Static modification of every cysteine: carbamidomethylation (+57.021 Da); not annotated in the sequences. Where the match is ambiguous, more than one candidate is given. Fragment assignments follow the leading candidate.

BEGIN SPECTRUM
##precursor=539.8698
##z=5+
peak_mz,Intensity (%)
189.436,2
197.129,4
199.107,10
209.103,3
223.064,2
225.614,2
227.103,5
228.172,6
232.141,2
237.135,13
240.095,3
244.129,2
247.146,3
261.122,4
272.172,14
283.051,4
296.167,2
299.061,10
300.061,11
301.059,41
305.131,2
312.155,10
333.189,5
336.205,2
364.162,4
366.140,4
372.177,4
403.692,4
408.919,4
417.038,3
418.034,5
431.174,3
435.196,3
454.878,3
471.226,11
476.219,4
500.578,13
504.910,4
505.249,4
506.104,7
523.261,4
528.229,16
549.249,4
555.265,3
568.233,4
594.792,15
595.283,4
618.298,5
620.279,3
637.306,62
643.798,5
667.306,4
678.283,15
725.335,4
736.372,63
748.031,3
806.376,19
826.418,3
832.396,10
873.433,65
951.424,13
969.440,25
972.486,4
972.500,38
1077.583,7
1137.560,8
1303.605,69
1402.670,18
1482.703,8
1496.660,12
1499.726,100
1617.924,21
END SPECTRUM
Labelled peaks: [(232.141, "y2 +GR"), (333.189, "y3 +T"), (523.261, "y4 +W(+3.99)"), (637.306, "y5 +N"), (736.372, "y6 +V"), (873.433, "y7 +H"), (972.500, "y8 +V"), (594.792, "y10^2 +TD"), (1303.605, "y11 +D"), (1402.670, "y12 +V"), (1499.726, "y13 +P"), (500.578, "y13^3"), (748.031, "y19^3"), (228.172, "b2 +VK"), (296.167, "b5^2 +PEH"), (505.249, "y4-H2O"), (620.279, "y5-NH3"), (643.798, "y11-NH3^2"), (1482.703, "y13-NH3"), (197.129, "internal-PV"), (199.107, "internal-PE-CO"), (209.103, "internal-HA"), (227.103, "internal-PE"), (237.135, "internal-VH"), (261.122, "internal-YP"), (312.155, "internal-PVD"), (336.205, "internal-VHV"), (364.162, "internal-PEH"), (431.174, "internal-VDTD"), (435.196, "internal-PEHA"), (528.229, "internal-PVDTD"), (678.283, "internal-PEHANE")]
Suggested sequence: VKPEHANEKYPVDTDVHVNW(+3.99)TGR (0.90)
Molecular formula: C118H179N35O38 | Explained intensity: 66% | Bond coverage: 14 of 22 | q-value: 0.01 | Residues whose order the peaks leave open: V1-K2, P3-E4, A6-Y10, T14-D15, G22-R23

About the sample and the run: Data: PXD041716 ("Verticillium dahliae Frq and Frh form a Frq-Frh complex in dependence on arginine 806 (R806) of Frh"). The sample derives from Verticillium dahliae JR2. The sample: strain: JR2; material: mycelium; medium: simulated xylem medium; time: 2 days; extract: GFP pull-down eluate. Peptides were produced with trypsin as the protease. Instrument: Q Exactive HF. These are deconvoluted peaks, so an ion of higher charge, the precursor included, can appear at its 1+ m/z.